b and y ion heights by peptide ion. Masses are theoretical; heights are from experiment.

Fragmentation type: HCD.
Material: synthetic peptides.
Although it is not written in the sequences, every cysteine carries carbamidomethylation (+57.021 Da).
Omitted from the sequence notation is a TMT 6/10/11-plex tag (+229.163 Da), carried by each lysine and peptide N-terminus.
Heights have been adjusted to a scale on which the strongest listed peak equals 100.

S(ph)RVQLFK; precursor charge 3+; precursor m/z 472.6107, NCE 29
262.176   13 [y2++]
277.138   26 [b2++]
326.673   23 [b3++]
376.276   58 [y1]
390.702   46 [b4++]
447.244   24 [b5++]
510.332   20 [y6++]
520.778   9 [b6++]
523.344   100 [y2]
636.428   46 [y3]
652.338   6 [b3]
764.487   19 [y4]
863.555   12 [y5]

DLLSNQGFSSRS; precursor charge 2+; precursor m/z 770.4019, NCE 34
262.151   5 [y2]
345.197   100 [b1]
349.183   8 [y3]
436.215   9 [y4]
458.281   53 [b2]
571.365   50 [b3]
583.283   4 [y5]
640.305   12 [y6]
658.397   21 [b4]
717.881   39 [b11++]
768.363   12 [y7]
772.440   20 [b5]
882.406   16 [y8]
900.499   16 [b6]
957.520   23 [b7]
969.438   35 [y9]
1082.522   23 [y10]
1104.589   12 [b8]
1191.621   6 [b9]
1195.607   35 [y11]
1278.653   3 [b10]

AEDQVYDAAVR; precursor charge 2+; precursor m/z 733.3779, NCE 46
175.119   100 [y1]
274.187   7 [y2]
301.207   24 [b1]
345.224   7 [y3]
416.262   79 [y4]
430.250   21 [b2]
531.289   5 [y5]
545.277   86 [b3]
673.335   76 [b4]
694.352   4 [y6]
772.404   27 [b5]
793.420   2 [y7]
921.479   8 [y8]
935.467   2 [b6]
1036.506   3 [y9]
1050.494   20 [b7]
1121.531   1 [b8]
1165.548   2 [y10]

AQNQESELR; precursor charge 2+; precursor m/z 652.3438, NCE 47
175.119   100 [y1]
288.203   77 [y2]
301.207   54 [b1]
417.246   3 [y3]
429.266   43 [b2]
504.278   20 [y4]
543.309   38 [b3]
633.320   9 [y5]
671.367   23 [b4]
761.379   5 [y6]
800.410   17 [b5]
875.422   6 [y7]
887.442   9 [b6]
1003.480   5 [y8]
1016.485   5 [b7]

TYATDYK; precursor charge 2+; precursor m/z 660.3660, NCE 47
331.218   100 [b1]
376.276   52 [y1]
494.281   56 [b2]
539.339   80 [y2]
565.318   28 [b3]
654.366   11 [y3]
666.366   11 [b4]
755.414   10 [y4]
781.393   35 [b5]
826.451   8 [y5]
944.456   2 [b6]
989.514   4 [y6]